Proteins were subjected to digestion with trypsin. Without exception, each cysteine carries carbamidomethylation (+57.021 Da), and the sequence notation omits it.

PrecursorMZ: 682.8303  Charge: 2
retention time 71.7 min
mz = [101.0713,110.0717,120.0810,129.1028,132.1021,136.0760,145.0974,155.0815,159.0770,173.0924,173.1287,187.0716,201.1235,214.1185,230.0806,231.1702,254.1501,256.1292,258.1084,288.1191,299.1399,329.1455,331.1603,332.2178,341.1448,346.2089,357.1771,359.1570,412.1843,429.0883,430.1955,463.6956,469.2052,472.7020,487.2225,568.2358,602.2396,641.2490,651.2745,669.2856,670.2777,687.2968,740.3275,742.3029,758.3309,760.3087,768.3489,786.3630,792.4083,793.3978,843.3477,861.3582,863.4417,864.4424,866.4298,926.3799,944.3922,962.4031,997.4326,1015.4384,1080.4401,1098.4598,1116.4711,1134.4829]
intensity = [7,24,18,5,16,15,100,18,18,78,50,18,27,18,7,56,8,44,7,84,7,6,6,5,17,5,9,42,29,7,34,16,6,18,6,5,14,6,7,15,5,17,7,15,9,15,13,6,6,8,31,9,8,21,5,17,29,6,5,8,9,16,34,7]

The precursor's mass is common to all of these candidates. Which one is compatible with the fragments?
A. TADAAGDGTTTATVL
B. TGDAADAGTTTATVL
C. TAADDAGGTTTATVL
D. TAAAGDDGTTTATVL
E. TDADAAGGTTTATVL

A, which is TADAAGDGTTTATVL. Counting the matched b and y ions gives 13 for A, 9 for B, 10 for C, 10 for D and 9 for E.

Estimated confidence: almost certain, 99%
Identified fragments:
ion	m/z
y1	132.10
a2	145.10
b2-18	155.08
internal-GT	159.08
b2	173.09
internal-TV-28	173.13
internal-AD	187.07
internal-TV	201.12
y2	231.17
internal-ADA	258.11
b3	288.12
internal-ADAA	329.15
a4	331.16
y3	332.22
b4-18	341.14
b4	359.16
b5-18	412.18
b5	430.20
b6-18	469.21
b6	487.22
b7	602.24
b8-18	641.25
b9-18	742.30
b9	760.31
b10-18	843.35
b10	861.36
b11-18	944.39
b11	962.40
b12-18	1015.44
b13-18	1116.47
b13	1134.48